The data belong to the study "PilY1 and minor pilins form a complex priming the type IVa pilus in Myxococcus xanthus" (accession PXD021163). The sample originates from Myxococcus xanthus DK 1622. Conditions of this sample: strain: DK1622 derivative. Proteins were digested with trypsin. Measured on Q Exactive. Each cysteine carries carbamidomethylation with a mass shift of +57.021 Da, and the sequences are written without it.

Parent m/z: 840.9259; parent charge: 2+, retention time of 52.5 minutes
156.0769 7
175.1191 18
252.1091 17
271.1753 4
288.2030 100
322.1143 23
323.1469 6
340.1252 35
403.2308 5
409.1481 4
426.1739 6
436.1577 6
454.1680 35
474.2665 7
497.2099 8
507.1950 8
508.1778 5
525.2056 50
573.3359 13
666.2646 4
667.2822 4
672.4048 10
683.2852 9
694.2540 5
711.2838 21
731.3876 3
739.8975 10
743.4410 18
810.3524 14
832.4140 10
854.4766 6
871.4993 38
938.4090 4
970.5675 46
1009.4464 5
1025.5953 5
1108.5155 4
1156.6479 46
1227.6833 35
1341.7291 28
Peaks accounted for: 175.12 is y1; 288.20 is y2; 403.23 is y3; 474.27 is y4; 573.34 is y5; 672.40 is y6; 743.44 is y7; 871.50 is y8; 970.57 is y9; 1156.65 is y10; 1227.68 is y11; 1341.73 is y12; 739.90 is y13²⁺; 340.13 is b3; 454.17 is b4; 525.21 is b5; 711.28 is b6; 810.35 is b7; 938.41 is b8; 1009.45 is b9; 1108.52 is b10; 271.18 is y2-NH3; 854.48 is y8-NH3; 731.39 is y13-NH3²⁺; 322.11 is b3-H2O; 436.16 is b4-H2O; 507.20 is b5-H2O; 508.18 is b5-NH3; 694.25 is b6-NH3; 426.17 is a4; 497.21 is a5; 683.29 is a6; 832.41 is parent-NH3²⁺; 252.11 is internal HN; 323.15 is internal HNA
Suggested sequence: SDHNAWVQAVVADLR
Probability correct: 0.99
Modifications: none; Calculated monoisotopic mass: 1679.8380 Da; Explained intensity: 96%; Cleavages seen: 13 of 14; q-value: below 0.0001; Precursor neutral mass: 1679.837 Da; Order not fixed by the main ion series: S1-D2